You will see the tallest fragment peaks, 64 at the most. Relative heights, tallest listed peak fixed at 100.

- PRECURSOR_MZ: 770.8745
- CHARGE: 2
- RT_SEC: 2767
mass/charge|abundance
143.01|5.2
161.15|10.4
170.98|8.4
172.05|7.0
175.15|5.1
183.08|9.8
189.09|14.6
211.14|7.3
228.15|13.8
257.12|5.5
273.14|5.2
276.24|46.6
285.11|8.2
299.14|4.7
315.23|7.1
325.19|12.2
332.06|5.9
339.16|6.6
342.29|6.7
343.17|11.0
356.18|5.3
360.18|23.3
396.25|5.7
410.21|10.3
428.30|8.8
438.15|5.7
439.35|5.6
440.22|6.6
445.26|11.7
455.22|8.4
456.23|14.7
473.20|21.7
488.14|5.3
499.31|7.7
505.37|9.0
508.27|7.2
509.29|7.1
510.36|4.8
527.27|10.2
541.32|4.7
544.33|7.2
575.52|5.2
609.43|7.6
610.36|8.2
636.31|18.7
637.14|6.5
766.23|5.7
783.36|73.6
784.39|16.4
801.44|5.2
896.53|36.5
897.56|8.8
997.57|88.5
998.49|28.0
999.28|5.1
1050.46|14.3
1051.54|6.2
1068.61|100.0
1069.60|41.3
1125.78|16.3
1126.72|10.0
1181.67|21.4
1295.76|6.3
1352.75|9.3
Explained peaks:
161.15	a2
170.98	b2-H2O
175.15	y1
189.09	b2
228.15	b3-H2O
276.24	y2
342.29	b4-H2O
343.17	b4-NH3
360.18	b4
445.26	a5
455.22	b5-H2O
456.23	b5-NH3
473.20	b5
499.31	y8 2+
505.37	y4
527.27	b6-NH3
544.33	b6
636.31	y5
637.14	y5 isotope
783.36	y6
784.39	y6 isotope
896.53	y7
897.56	y7 isotope
997.57	y8
998.49	y8 isotope
1050.46	y9-H2O
1068.61	y9
1069.60	y9 isotope
1181.67	y10
1295.76	y11
1352.75	y12
Best match: STGNLATIFMNDTR
Confidence: 99%
Mods: none
Chemical formula: C64H105N19O23S
Precursor mass error: -0.5 ppm
Explained intensity: 75%
Protein's organism: Ruminiclostridium cellulolyticum
Residues whose order the peaks leave open: S1-T2, N11-D12

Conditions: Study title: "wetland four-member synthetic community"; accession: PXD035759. Sample details: organism: Ruminiclostridium cellulolyticum + Desulfovibrio vulgaris + Methanospirillum hungatei + Methanosaeta concilii; strain: H10 + Hildenborough + JF-1 + GP6; material: cells (quad-culture cell pellet); medium: modified VM medium with 10 g/L cellulose. Proteolysis: trypsin. The fragmentation method was HCD, and the measurements were made on LTQ Orbitrap Elite. MS2 resolution: low (0.5 m/z tolerance).